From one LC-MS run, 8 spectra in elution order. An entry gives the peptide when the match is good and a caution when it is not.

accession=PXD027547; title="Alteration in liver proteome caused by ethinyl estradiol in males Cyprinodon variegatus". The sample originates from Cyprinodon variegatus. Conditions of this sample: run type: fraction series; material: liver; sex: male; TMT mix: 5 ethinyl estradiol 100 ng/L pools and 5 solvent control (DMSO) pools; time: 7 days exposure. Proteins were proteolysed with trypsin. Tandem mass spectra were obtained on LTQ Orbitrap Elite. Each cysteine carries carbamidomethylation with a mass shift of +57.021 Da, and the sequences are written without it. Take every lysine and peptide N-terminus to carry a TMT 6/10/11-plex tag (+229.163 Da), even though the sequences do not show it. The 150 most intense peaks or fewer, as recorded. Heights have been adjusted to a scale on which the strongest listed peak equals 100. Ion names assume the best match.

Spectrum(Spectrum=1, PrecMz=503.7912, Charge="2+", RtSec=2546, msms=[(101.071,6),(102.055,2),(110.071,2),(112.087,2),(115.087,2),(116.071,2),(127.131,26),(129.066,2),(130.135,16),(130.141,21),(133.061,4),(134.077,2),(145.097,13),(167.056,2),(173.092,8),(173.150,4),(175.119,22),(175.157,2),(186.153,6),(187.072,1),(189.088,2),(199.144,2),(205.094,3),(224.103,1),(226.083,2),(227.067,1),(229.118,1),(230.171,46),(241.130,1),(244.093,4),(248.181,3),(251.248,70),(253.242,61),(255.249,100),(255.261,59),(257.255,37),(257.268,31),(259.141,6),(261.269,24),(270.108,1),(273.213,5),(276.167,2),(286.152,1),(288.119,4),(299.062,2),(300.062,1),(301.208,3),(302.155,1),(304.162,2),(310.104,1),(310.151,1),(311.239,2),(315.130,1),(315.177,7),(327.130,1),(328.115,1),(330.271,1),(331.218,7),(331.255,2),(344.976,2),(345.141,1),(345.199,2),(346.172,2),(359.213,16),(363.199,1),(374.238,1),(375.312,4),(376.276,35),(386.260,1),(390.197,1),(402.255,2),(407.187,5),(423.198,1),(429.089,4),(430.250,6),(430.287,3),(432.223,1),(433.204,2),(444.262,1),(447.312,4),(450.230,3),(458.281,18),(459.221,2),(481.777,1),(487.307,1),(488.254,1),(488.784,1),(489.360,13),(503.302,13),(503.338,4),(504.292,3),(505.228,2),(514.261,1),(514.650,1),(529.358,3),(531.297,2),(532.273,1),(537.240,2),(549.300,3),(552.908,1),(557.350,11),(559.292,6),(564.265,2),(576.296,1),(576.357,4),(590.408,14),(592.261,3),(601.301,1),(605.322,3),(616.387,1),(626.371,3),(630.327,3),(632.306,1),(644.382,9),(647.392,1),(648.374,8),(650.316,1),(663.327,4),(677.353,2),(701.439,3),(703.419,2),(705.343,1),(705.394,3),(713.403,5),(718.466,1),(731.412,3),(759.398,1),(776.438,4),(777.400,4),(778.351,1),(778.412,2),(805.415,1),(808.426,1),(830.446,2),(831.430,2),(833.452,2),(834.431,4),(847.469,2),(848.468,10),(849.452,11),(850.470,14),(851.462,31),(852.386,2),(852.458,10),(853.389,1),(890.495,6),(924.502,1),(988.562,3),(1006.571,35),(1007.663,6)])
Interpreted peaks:
m/z 175.12: y1 +R
m/z 276.17: y2 +T
m/z 363.20: y3 +S
m/z 450.23: y4 +S
m/z 549.30: y5 +V
m/z 648.37: y6 +V
m/z 359.21: b1 +E
m/z 458.28: b2 +V
m/z 557.35: b3 +V
m/z 644.38: b4 +S
m/z 731.41: b5 +S
m/z 259.14: y2-NH3
m/z 346.17: y3-NH3
m/z 432.22: y4-H2O
m/z 433.20: y4-NH3
m/z 532.27: y5-NH3
m/z 626.37: b4-H2O
m/z 713.40: b5-H2O
m/z 331.22: a1
m/z 430.29: a2
m/z 529.36: a3
m/z 616.39: a4
m/z 703.42: a5
m/z 1006.57: p
m/z 102.06: Imm-E
m/z 112.09: Imm-R-NH3
m/z 230.17: intact tag
m/z 127.13: reporter ion
m/z 130.14: reporter ion
m/z 130.14: reporter ion
Sequence: EVVSSTR, moderate, 80%; something else, very low, 20%

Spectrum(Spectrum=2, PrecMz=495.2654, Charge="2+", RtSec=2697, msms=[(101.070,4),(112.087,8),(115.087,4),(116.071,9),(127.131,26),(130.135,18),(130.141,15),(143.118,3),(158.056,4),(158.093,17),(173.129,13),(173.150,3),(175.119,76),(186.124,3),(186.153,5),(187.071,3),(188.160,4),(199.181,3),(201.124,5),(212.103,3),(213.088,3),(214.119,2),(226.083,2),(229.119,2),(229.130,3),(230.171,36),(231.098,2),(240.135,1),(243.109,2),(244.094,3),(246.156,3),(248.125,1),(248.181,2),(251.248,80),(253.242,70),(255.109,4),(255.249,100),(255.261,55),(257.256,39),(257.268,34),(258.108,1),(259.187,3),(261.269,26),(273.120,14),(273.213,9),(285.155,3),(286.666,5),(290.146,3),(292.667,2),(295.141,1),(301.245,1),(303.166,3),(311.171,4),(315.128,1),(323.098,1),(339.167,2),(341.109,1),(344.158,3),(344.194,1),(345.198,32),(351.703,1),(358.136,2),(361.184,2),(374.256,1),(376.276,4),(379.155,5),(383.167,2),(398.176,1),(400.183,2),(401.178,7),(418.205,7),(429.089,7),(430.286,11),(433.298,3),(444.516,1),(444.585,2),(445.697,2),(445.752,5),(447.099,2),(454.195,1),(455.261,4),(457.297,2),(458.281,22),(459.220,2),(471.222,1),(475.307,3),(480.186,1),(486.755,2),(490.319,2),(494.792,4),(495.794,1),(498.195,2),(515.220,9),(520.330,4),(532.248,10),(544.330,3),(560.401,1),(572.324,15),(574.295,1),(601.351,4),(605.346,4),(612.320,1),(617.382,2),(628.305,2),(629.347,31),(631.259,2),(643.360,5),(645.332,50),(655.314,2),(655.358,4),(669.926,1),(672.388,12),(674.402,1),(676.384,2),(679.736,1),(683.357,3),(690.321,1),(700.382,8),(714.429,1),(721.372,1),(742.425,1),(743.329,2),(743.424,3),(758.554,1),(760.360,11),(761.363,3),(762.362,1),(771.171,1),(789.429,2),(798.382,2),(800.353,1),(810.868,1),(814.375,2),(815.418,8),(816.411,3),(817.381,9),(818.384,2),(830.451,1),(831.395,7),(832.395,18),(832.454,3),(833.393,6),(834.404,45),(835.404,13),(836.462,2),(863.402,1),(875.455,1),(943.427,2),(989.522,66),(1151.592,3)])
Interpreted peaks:
m/z 175.12: y1 +R
m/z 290.15: y2 +D
m/z 361.18: y3 +A
m/z 418.21: y4 +G
m/z 532.25: y5 +N
m/z 645.33: y6 +L
m/z 345.20: b1 +D
m/z 458.28: b2 +L
m/z 572.32: b3 +N
m/z 629.35: b4 +G
m/z 700.38: b5 +A
m/z 815.42: b6 +D
m/z 158.09: y1-NH3
m/z 273.12: y2-NH3
m/z 344.16: y3-NH3
m/z 401.18: y4-NH3
m/z 515.22: y5-NH3
m/z 628.31: y6-NH3
m/z 612.32: b4-NH3
m/z 683.36: b5-NH3
m/z 798.38: b6-NH3
m/z 430.29: a2
m/z 544.33: a3
m/z 601.35: a4
m/z 672.39: a5
m/z 486.76: p-NH3 2+
m/z 989.52: p
m/z 243.11: internal NGA
m/z 244.09: internal GAD
m/z 285.16: internal LNG
m/z 358.14: internal NGAD
m/z 112.09: Imm-R-NH3
m/z 230.17: intact tag
m/z 127.13: reporter ion
m/z 130.14: reporter ion
m/z 130.14: reporter ion
Sequence: DLNGADR, high, 90%

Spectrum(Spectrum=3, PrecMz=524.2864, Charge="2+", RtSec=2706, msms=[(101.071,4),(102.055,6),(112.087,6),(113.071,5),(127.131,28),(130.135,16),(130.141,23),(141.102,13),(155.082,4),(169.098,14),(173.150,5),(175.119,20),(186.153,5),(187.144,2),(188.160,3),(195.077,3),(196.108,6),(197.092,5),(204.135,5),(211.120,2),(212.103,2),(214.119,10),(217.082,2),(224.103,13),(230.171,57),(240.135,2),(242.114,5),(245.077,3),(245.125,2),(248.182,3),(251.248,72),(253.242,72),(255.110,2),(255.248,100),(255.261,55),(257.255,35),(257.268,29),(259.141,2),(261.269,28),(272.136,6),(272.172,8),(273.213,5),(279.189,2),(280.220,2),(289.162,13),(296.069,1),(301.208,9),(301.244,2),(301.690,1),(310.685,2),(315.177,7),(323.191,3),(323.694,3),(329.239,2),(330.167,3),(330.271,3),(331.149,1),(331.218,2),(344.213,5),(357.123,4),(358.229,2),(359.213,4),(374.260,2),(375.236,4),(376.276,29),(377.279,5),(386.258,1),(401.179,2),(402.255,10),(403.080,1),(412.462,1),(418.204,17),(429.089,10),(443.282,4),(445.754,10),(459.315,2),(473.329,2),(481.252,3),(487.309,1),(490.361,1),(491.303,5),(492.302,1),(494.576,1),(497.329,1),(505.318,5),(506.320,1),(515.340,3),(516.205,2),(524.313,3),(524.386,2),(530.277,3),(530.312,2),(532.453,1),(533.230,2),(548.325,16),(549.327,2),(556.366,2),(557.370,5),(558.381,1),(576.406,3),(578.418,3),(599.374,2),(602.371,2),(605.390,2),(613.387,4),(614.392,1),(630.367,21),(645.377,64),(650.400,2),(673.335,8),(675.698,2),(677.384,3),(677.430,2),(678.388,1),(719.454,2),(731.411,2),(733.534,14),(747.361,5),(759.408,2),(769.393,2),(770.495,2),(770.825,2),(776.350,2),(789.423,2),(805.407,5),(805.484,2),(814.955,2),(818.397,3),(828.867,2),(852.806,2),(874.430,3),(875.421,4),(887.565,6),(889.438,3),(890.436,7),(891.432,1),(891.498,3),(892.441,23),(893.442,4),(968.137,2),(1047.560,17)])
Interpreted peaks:
m/z 175.12: y1 +R
m/z 289.16: y2 +N
m/z 418.20: y3 +E
m/z 533.23: y4 +D
m/z 747.36: y6 +TI
m/z 301.21: b1 +A
m/z 402.26: b2 +T
m/z 515.34: b3 +I
m/z 630.37: b4 +D
m/z 759.41: b5 +E
m/z 272.14: y2-NH3
m/z 401.18: y3-NH3
m/z 516.21: y4-NH3
m/z 497.33: b3-H2O
m/z 273.21: a1
m/z 374.26: a2
m/z 602.37: a4
m/z 731.41: a5
m/z 1047.56: p
m/z 102.06: Imm-E
m/z 112.09: Imm-R-NH3
m/z 230.17: intact tag
m/z 127.13: reporter ion
m/z 130.14: reporter ion
m/z 130.14: reporter ion
Sequence: ATIDENR, moderate, 80%; something else, very low, 20%

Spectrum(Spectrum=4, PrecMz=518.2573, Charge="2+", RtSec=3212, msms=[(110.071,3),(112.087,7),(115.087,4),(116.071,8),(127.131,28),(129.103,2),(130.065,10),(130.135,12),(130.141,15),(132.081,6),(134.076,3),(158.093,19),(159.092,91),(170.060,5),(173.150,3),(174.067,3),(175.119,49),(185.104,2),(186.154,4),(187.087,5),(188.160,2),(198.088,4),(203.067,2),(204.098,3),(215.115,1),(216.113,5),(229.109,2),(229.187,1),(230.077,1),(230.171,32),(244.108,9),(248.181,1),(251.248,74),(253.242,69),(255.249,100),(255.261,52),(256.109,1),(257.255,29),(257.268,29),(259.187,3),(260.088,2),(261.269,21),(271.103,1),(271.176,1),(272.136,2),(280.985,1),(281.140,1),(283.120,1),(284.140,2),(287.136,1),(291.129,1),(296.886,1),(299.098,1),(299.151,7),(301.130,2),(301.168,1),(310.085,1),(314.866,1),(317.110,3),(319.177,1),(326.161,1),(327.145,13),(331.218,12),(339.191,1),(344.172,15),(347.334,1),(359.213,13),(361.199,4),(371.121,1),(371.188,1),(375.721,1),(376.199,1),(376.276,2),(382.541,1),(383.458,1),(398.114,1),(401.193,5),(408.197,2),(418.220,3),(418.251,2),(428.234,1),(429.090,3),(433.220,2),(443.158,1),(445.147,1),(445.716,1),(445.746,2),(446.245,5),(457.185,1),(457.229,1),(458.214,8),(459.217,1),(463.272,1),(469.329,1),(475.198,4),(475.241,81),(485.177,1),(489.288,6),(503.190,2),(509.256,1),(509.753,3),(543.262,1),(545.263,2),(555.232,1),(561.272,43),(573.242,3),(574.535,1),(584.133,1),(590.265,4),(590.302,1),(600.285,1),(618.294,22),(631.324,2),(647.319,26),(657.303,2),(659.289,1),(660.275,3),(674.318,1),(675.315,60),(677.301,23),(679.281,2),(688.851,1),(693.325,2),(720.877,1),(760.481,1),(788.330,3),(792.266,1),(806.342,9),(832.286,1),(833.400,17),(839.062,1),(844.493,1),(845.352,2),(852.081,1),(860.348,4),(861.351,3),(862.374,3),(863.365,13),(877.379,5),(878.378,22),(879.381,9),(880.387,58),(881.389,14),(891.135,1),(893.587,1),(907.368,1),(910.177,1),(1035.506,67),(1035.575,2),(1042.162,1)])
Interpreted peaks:
m/z 175.12: y1 +R
m/z 361.20: y2 +W
m/z 418.22: y3 +G
m/z 475.24: y4 +G
m/z 590.27: y5 +D
m/z 677.30: y6 +S
m/z 359.21: b1 +E
m/z 446.25: b2 +S
m/z 561.27: b3 +D
m/z 618.29: b4 +G
m/z 675.32: b5 +G
m/z 158.09: y1-NH3
m/z 344.17: y2-NH3
m/z 401.19: y3-NH3
m/z 457.23: y4-H2O
m/z 458.21: y4-NH3
m/z 573.24: y5-NH3
m/z 659.29: y6-H2O
m/z 660.28: y6-NH3
m/z 428.23: b2-H2O
m/z 543.26: b3-H2O
m/z 600.29: b4-H2O
m/z 657.30: b5-H2O
m/z 331.22: a1
m/z 418.25: a2
m/z 590.30: a4
m/z 647.32: a5
m/z 509.26: p-H2O 2+
m/z 1035.51: p
m/z 230.08: internal DGG
m/z 260.09: internal SDG
m/z 301.13: internal GGW
m/z 317.11: internal SDGG
m/z 112.09: Imm-R-NH3
m/z 159.09: Imm-W
m/z 230.17: intact tag
m/z 127.13: reporter ion
m/z 130.14: reporter ion
m/z 130.14: reporter ion
m/z 459.22: y4-NH3 isotope
Sequence: ESDGGWR, high, 95%

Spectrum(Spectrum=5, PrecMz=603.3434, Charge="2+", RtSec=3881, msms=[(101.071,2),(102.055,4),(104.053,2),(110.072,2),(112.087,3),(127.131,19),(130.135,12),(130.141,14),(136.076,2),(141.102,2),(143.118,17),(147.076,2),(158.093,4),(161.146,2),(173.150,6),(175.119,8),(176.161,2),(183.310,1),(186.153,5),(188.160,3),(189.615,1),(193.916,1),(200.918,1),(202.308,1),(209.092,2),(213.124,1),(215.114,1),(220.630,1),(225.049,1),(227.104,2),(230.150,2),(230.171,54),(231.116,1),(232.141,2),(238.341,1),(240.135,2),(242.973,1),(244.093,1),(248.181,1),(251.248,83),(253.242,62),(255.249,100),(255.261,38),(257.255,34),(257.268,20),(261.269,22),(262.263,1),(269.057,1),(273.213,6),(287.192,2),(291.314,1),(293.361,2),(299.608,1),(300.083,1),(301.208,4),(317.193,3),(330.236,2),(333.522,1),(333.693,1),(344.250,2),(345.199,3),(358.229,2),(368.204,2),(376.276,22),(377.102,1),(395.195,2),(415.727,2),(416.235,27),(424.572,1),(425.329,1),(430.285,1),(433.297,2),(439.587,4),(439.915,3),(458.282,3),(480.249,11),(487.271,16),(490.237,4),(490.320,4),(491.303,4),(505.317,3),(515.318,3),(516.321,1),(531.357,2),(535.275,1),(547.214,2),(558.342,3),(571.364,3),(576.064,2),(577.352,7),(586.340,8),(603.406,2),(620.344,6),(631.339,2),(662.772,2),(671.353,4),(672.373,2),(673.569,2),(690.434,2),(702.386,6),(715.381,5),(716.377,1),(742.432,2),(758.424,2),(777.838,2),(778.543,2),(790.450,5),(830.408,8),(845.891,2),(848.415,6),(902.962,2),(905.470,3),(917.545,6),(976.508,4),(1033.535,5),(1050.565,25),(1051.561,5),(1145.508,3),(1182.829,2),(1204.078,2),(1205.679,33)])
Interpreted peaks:
m/z 376.28: y1 +K
m/z 491.30: y2 +D
m/z 620.34: y3 +E
m/z 790.45: y5 +AV
m/z 905.47: y6 +D
m/z 301.21: b1 +A
m/z 416.24: b2 +D
m/z 487.27: b3 +A
m/z 586.34: b4 +V
m/z 715.38: b5 +E
m/z 830.41: b6 +D
m/z 702.39: y4-NH3
m/z 273.21: a1
m/z 558.34: a4
m/z 1205.68: p
m/z 102.06: Imm-E
m/z 230.17: intact tag
m/z 127.13: reporter ion
m/z 130.14: reporter ion
m/z 130.14: reporter ion
m/z 716.38: b5 isotope
Sequence: ADAVEDK, moderate, 75%; something else, very low, 25%

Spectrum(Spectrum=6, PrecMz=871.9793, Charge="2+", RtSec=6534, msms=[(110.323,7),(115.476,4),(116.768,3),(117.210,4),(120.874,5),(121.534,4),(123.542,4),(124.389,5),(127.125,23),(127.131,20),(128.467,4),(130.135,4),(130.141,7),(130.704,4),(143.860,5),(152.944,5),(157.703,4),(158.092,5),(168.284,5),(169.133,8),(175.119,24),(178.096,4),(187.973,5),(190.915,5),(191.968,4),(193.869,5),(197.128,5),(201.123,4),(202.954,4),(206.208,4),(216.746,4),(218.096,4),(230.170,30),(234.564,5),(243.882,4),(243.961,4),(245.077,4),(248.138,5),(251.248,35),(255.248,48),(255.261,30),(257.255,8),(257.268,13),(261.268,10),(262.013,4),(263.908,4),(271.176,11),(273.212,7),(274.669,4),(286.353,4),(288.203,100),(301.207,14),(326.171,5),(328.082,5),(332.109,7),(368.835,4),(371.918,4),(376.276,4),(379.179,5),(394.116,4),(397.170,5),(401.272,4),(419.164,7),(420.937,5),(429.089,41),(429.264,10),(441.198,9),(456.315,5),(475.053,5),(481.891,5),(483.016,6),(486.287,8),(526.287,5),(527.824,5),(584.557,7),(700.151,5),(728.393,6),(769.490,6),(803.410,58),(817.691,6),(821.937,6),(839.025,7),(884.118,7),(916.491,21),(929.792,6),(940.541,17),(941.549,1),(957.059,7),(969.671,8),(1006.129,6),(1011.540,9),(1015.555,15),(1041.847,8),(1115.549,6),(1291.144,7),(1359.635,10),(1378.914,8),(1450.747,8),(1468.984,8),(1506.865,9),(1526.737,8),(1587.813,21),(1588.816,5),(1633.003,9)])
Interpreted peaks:
m/z 175.12: y1 +R
m/z 288.20: y2 +I
m/z 728.39: y6
m/z 940.54: y8 +IV
m/z 301.21: b1 +A
m/z 429.26: b2 +Q
m/z 486.29: b3 +G
m/z 803.41: b6 +TTD
m/z 916.49: b7 +I
m/z 1015.56: b8 +V
m/z 158.09: y1-NH3
m/z 271.18: y2-NH3
m/z 273.21: a1
m/z 401.27: a2
m/z 326.17: internal PVE
m/z 441.20: internal PVED
m/z 230.17: intact tag
m/z 127.13: reporter ion
m/z 127.13: reporter ion
m/z 130.14: reporter ion
m/z 130.14: reporter ion
m/z 941.55: y8 isotope
Sequence: AQGTTDIVPVEDIR, high, 95%

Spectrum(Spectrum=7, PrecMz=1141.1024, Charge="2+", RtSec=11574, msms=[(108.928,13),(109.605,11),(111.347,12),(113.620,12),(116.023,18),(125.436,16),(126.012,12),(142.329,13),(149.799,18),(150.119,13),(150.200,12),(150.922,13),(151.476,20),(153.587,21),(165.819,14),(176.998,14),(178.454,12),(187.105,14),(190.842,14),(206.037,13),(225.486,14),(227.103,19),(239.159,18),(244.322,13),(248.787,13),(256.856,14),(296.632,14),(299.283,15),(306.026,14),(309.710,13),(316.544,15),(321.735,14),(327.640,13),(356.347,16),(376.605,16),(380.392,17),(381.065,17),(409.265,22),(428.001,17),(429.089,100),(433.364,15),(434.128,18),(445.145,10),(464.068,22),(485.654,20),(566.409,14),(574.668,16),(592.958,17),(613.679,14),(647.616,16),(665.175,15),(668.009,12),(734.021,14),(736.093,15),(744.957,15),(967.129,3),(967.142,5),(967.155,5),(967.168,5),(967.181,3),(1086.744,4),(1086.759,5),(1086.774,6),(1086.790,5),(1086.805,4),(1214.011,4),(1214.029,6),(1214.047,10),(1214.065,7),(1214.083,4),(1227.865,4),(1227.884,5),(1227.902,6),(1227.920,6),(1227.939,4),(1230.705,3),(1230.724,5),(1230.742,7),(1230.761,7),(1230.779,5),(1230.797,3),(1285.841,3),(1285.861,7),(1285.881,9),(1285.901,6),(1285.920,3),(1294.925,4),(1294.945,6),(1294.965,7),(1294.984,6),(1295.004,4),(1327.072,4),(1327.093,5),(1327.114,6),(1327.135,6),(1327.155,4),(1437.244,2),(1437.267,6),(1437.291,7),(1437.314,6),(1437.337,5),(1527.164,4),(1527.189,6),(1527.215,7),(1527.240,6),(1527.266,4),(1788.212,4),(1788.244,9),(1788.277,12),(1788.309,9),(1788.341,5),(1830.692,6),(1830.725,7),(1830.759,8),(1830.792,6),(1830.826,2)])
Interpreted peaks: no ion series assigned
Sequence: no peptide assigned

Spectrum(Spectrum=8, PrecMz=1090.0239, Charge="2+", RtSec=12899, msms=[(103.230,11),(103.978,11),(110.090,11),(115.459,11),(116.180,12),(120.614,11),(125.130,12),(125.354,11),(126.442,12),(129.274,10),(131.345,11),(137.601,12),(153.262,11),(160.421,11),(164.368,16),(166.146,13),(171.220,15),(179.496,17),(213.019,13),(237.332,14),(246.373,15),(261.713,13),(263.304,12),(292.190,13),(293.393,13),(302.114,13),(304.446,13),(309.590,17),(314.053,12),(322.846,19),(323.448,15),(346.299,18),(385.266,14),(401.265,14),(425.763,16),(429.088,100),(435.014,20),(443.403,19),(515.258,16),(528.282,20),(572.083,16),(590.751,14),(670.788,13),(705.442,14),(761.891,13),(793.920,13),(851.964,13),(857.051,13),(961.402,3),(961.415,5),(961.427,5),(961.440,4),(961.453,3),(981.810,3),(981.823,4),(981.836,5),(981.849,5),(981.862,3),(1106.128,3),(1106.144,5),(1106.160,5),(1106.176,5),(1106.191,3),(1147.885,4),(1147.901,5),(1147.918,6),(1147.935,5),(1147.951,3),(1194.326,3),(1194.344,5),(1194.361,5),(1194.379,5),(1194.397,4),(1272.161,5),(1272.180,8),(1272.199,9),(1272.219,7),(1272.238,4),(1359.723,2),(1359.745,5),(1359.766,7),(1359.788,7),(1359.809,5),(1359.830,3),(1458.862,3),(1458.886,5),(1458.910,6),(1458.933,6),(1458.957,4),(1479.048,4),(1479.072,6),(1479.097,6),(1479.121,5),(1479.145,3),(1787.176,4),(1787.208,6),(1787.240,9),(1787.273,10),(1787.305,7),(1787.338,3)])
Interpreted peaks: no ion series assigned
Sequence: no peptide assigned